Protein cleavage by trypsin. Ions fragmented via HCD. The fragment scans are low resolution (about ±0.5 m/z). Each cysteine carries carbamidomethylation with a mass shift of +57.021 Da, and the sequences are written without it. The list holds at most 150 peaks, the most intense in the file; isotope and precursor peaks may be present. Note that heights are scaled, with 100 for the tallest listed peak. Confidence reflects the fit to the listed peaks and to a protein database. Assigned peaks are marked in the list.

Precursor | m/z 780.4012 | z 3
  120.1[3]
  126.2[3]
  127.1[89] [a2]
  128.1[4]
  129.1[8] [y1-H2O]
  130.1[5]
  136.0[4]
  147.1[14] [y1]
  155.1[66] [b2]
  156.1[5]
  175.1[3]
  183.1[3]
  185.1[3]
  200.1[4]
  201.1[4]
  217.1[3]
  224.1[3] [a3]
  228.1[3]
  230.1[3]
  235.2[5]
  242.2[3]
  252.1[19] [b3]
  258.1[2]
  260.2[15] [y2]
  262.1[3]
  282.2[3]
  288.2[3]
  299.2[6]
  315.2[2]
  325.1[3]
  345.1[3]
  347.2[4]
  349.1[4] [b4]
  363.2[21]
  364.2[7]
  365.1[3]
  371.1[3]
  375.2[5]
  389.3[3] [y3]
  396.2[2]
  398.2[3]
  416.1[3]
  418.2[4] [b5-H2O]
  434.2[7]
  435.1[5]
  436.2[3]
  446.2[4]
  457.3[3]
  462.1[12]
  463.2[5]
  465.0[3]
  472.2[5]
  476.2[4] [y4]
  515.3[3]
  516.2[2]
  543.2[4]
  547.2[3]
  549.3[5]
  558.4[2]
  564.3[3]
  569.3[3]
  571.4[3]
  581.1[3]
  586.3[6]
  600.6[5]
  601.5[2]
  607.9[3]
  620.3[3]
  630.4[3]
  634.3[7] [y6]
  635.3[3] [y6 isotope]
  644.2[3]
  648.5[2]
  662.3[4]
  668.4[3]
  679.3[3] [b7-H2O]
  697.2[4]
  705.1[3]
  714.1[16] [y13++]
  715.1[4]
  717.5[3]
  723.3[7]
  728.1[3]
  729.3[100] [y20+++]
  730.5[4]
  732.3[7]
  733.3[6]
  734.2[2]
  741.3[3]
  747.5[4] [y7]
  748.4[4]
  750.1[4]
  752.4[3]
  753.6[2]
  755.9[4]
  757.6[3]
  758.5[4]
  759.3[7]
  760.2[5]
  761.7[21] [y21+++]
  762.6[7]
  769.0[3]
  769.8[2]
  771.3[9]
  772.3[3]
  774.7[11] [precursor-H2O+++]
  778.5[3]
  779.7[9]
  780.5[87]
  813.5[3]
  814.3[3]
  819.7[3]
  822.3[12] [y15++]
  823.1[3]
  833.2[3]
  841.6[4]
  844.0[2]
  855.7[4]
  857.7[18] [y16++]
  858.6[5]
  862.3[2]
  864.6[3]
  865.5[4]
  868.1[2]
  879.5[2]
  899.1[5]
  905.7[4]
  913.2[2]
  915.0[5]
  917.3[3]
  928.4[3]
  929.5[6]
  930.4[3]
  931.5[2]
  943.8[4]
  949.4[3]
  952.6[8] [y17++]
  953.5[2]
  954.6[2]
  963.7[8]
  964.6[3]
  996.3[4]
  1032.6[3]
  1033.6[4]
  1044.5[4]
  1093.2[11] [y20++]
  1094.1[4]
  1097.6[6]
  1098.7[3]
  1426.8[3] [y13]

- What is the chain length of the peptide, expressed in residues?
  It contains 22 residues.

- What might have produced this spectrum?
  * GPPPSW[+3.9949]ASEPERPSILSASELK - high, 90%

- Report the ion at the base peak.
  Identity of m/z 729.3: y20+++ - the last 20 residues (PPSWASEPERPSILSASELK), charge 3+.

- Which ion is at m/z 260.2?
  The annotation at m/z 260.2 is y2, which stands for the last 2 residues (LK), charge 1+.

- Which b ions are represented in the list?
  b2, b3 and b4.